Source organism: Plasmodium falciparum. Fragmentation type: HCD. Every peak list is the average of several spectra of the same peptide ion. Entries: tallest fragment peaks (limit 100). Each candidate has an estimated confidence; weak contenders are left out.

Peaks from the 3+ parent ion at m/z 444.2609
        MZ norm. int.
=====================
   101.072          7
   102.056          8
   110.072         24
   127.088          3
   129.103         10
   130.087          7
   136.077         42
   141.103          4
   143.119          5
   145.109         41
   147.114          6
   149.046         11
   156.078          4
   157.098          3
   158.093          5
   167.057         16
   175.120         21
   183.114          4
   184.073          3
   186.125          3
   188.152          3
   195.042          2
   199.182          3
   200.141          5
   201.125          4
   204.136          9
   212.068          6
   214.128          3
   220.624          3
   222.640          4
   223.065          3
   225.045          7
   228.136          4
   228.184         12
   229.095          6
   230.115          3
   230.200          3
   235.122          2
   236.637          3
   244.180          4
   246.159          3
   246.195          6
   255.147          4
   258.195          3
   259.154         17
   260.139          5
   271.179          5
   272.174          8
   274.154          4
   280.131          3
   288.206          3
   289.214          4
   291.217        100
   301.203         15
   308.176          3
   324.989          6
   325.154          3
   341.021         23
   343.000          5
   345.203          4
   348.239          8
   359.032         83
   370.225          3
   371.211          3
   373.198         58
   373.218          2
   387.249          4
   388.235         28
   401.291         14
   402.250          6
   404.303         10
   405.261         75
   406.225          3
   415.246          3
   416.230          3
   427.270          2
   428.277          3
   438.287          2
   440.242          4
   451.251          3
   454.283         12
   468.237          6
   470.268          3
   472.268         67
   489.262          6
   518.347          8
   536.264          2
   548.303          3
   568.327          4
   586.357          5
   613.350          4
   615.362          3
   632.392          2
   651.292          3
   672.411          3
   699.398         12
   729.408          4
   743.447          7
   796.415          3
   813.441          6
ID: [+144.1021]-NNVINNINK[+144.1021] (0.99)
Modifications: an iTRAQ 4-plex tag on the N-terminus and an iTRAQ 4-plex tag on K9; Calculated mass: 1329.7608 Da; Bond coverage: 7 of 8; Order taken from the database: I4-N5
Ions assigned:
mz,ion
145.109,tag ion
259.154,b1
291.217,y1
345.203,a2
373.198,b2
387.249,y2-H2O
388.235,y2-NH3
405.261,y2
472.268,b3
518.347,y3
568.327,b4-NH3
615.362,y4-NH3
632.392,y4
699.398,b5
729.408,y5-NH3
796.415,b6-NH3
813.441,b6